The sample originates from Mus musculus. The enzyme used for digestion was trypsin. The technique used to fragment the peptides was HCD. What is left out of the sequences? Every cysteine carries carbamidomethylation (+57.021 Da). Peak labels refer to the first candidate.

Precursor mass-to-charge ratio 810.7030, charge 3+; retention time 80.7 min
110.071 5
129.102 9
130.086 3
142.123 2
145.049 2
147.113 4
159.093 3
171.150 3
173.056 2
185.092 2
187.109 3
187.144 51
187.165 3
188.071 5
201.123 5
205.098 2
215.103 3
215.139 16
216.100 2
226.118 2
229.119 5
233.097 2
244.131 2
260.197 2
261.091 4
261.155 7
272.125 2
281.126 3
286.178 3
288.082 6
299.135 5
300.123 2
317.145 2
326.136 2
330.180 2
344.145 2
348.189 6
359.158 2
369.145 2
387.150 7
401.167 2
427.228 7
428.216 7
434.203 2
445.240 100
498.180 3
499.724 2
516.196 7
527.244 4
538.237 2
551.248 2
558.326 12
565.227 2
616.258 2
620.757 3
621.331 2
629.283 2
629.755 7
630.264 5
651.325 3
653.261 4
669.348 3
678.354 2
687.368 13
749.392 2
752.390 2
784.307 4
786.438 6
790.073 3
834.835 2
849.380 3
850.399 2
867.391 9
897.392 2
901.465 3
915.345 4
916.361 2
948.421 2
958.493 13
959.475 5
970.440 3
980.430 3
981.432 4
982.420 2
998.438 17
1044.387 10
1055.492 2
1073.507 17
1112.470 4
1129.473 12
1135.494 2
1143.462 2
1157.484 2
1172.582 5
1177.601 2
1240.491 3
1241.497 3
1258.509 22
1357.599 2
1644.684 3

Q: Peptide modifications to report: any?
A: No.

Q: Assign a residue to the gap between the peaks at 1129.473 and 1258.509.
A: For a gap of 129.036, the match is glutamate (E), with residue mass 129.043.

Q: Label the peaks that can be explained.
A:
  147.113 y1 +K
  261.155 y2 +N
  348.189 y3 +S
  445.240 y4 +P
  558.326 y5 +I
  687.368 y6 +E
  786.438 y7 +V
  901.465 y8 +D
  958.493 y9 +G
  1073.507 y10 +D
  1172.582 y11 +V
  215.139 b2 +TI
  286.178 b3 +A
  651.325 b6 +NNH
  867.391 b8 +TD
  434.203 b8^2+
  998.438 b9 +M
  499.724 b9^2+
  1129.473 b10 +M
  1258.509 b11 +E
  629.755 b11^2+
  1357.599 b12 +V
  1644.684 b15 +DGD
  129.102 y1-18
  130.086 y1-17
  244.131 y2-17
  330.180 y3-18
  427.228 y4-18
  428.216 y4-17
  669.348 y6-18
  1055.492 y10-18
  849.380 b8-18
  980.430 b9-18
  1112.470 b10-17
  1240.491 b11-18
  1241.497 b11-17
  620.757 b11-18^2+
  187.144 a2
  970.440 a9
  173.056 internal-DG
  185.092 internal-PS
  187.109 internal-VD-28
  201.123 internal-EV-28
  215.103 internal-VD
  229.119 internal-EV
  233.097 internal-ME-28
  261.091 internal-ME
  272.125 internal-VDG
  281.126 internal-PSN-18
  288.082 internal-DGD
  299.135 internal-PSN
  326.136 internal-EVD-18
  344.145 internal-EVD
  387.150 internal-VDGD
  401.167 internal-EVDG
  110.071 H immonium

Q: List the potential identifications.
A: {"TIANNHTDMMEVDGDVEIPSNK": 0.99}